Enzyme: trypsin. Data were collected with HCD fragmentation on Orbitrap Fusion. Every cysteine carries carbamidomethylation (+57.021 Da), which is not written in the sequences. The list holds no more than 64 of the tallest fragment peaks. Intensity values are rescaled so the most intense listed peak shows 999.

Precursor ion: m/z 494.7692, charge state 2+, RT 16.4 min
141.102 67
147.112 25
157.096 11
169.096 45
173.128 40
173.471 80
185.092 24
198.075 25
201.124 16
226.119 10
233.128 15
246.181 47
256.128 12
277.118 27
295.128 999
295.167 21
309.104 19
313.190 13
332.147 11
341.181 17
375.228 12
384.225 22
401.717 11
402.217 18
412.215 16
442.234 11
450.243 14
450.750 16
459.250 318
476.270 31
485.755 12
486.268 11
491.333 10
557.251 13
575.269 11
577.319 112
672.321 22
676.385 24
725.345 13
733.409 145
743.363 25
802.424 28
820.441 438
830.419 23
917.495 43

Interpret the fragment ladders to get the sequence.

The precursor sits at m/z 494.7692 with charge 2+, so the neutral mass is 987.524 Da.

The y series goes from the C-terminus, and its starting value is water plus a proton (19.018):
y1 147.112: +128.094 = K
y2 246.181: +99.069 = V
y3 375.228: +129.047 = E
y4 476.270: +101.042 = T
y5 577.319: +101.049 = T
y6 676.385: +99.066 = V
y7 733.409: +57.024 = G
y8 820.441: +87.032 = S
y9 917.495: +97.054 = P
Gap between the last y ion and the whole peptide (MH+): 71.04 = A

b ions in order from the N-terminus, measured from a proton (1.007):
b2 169.096: +168.089 = a gap that may be A + P (this step gives no order)
b3 256.128: +87.032 = S
b 412.215: +156.087 = a gap that may be R, or G + V (this step gives no order)
b 743.363: +331.148 = a gap of unknown composition
Last b ion to MH+ minus water: 227.16 = a gap that may be A + R, or K + V (this step gives no order)

With a calculated mass of 987.524 Da, APSGVTTEVK is the matched peptide.

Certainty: 0.99
Interpreted peaks:
141.102  a2
147.112  y1
157.096  int. GV
169.096  b2
173.128  int. VT-CO
185.092  int. PS
201.124  int. VT
246.181  y2
256.128  b3
332.147  int. TTE
341.181  int. PSGV
375.228  y3
384.225  a5
401.717  y8-H2O++
412.215  b5
450.243  y9-H2O++
459.250  y9++
476.270  y4
577.319  y5
676.385  y6
725.345  b8-H2O
733.409  y7
743.363  b8
802.424  y8-H2O
820.441  y8
917.495  y9